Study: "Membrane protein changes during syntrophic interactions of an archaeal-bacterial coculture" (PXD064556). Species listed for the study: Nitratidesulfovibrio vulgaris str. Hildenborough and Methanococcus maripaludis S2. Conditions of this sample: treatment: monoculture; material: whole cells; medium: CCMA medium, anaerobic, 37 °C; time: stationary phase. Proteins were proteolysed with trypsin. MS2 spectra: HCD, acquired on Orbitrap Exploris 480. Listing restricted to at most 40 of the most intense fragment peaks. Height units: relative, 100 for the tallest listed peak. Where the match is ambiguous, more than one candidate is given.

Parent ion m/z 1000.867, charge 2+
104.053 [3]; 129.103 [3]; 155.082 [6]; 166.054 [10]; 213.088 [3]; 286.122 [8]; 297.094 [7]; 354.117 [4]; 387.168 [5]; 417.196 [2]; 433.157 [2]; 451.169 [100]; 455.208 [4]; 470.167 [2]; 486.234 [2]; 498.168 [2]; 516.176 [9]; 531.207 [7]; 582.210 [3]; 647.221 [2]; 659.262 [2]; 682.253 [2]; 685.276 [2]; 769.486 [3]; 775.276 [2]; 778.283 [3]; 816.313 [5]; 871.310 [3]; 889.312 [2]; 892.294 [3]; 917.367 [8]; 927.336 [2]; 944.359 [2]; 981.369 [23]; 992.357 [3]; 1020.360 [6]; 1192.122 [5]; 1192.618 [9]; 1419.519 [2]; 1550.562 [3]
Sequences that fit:
  GAPDMGDMGGMPGMGGMPGMM(+15.99) | leaning
  GAPDMGDMGGMPGMGGMPGM(+15.99)M | doubtful
Localization is not certain.
Observed mass: 1999.719 Da
Assignments (best match):
104.053,M immonium
155.082,int(PG)
166.054,y1+
213.088,int(PD)
286.122,int(GMP)
297.094,y2+
354.117,y3+
387.168,y4-CH4SO+
433.157,y4-H2O+
451.169,y4+
516.176,int(PDMGD)
531.207,int(PGMGGM)
582.210,y5+
647.221,int(PDMGDM)
775.276,b8+
871.310,b10-H2O+
889.312,b10+
917.367,y10-CH4SO+
981.369,y10+
992.357,parent-NH3++
1020.360,b11+
1419.519,b16+
1550.562,b17+